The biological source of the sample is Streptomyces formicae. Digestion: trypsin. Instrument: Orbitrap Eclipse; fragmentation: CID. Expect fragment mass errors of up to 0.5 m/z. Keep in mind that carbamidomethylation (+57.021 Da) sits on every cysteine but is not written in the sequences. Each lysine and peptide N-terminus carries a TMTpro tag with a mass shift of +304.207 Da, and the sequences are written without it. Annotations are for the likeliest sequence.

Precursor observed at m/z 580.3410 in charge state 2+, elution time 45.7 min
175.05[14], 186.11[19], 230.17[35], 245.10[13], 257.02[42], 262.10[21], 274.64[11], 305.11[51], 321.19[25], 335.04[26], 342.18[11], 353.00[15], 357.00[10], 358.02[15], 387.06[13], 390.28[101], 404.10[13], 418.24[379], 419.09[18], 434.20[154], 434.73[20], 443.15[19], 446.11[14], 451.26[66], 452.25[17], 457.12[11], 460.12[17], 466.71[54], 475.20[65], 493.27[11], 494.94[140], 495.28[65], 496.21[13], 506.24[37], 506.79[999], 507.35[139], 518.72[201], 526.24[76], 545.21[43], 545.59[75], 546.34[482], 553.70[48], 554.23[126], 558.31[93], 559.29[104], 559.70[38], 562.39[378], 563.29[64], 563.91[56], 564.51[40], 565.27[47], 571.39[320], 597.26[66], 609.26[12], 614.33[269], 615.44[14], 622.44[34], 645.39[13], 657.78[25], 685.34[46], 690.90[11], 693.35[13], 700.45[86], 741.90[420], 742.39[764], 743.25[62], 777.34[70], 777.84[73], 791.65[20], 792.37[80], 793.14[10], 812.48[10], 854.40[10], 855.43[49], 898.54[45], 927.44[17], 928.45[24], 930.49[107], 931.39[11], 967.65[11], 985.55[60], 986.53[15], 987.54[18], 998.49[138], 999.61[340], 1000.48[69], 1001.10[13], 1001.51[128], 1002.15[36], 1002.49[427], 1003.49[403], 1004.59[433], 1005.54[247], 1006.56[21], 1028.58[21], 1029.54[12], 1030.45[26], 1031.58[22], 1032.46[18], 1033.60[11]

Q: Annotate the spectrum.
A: 262.10 is y2 +SR; 614.33 is y6; 685.34 is y7 +A; 742.39 is y8 +G; 418.24 is b1 +I; 475.20 is b2 +G; 546.34 is b3 +A; 700.45 is b5 +PG; 898.54 is b7 +PT; 985.55 is b8 +S; 597.26 is y6-NH3; 390.28 is a1; 571.39 is parent-H2O(2+); 419.09 is b1 iso1; 615.44 is y6 iso1; 743.25 is y8 iso1; 986.53 is b8 iso1

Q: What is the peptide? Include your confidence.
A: IGAPGPTSR
Probability correct: 98%
Not ruled out: none

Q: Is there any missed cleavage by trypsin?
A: Zero missed sites.

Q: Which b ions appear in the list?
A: b1, b2, b3, b5, b7 and b8.